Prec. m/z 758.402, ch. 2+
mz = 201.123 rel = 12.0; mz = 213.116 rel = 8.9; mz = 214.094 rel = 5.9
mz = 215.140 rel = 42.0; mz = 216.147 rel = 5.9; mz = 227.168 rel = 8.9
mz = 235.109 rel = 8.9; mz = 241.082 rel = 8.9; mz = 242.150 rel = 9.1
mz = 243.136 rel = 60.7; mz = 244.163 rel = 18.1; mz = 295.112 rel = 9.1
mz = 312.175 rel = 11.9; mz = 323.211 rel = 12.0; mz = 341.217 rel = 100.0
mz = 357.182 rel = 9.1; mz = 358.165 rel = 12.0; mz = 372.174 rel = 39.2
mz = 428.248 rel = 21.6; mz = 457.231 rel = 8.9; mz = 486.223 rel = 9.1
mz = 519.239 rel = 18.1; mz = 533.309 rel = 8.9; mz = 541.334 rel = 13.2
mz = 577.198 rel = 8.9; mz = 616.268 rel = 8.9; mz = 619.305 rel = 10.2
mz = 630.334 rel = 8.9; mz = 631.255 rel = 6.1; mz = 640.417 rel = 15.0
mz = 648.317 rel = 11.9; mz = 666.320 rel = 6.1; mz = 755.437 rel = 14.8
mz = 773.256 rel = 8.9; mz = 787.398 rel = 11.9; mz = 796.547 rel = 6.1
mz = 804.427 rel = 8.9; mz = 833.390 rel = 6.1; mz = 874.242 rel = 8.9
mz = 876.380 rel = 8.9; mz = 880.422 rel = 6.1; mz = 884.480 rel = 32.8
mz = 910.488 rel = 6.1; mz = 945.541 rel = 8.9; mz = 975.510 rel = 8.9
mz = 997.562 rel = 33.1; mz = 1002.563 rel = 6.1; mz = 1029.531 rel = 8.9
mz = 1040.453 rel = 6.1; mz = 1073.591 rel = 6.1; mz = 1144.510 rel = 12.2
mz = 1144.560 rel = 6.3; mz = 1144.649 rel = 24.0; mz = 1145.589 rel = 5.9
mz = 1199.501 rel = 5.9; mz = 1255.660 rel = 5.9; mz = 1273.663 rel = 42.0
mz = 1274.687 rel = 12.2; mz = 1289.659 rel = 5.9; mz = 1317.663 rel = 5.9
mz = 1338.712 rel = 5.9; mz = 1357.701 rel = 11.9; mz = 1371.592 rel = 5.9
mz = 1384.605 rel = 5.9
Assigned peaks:
244.163 → y(2)
341.217 → y(3)
428.248 → y(4)
541.334 → y(5)
755.437 → y(7)
884.480 → y(8)
997.562 → y(9)
1273.663 → y(11)
243.136 → b(2)
372.174 → b(3)
519.239 → b(4)
1255.660 → y(11)-H2O
215.140 → a(2)
201.123 → internal-LS
457.231 → internal-LEDV
Putative IDs:
  IEEFLEDVLSPPK, probability 0.99
Modified residues: none; Formula: C70H110N14O23; Share of listed intensity explained: 52%; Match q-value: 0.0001; Residues the ladder does not order: I1-E2, D7-V8, P12-K13

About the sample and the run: The sample was obtained from Oncorhynchus mykiss. enzyme=trypsin. The mass spectrometer used for acquisition was TripleTOF 5600.